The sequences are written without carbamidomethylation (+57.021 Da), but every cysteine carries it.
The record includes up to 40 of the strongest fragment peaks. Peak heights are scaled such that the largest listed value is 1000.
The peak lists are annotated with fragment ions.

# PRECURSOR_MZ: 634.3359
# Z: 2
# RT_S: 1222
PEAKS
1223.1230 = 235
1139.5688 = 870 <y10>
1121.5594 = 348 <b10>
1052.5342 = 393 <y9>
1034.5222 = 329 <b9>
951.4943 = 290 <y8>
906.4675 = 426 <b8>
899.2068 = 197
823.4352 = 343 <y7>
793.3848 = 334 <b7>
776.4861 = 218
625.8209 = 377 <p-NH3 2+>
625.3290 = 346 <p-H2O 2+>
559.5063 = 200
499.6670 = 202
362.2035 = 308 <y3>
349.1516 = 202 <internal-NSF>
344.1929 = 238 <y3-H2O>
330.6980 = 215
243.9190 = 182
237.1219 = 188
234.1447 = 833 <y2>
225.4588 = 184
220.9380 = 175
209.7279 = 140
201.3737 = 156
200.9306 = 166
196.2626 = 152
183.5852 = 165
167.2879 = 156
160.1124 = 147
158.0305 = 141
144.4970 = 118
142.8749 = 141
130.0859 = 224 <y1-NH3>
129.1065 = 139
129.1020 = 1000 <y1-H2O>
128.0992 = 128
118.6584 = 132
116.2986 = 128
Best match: KSTQNSFLQSK, 0.99
Modified residues: none; Elemental formula: C54H90N16O19; Mass error: +0.3 ppm; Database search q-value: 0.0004; Species: Flavobacterium johnsoniae; Measured neutral mass: 1266.657 Da; Residues the ladder does not order: N5-F7

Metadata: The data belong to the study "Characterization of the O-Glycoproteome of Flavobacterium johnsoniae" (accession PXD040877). Organism(s): Flavobacterium johnsoniae UW101. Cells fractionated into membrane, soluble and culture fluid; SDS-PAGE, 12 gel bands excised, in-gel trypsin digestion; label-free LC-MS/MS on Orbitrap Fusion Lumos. The sample: strain: UW101; extract: SDS-PAGE gel bands, trypsin digest. The digesting enzyme was trypsin. Measurements were performed with Orbitrap Fusion Lumos as the instrument.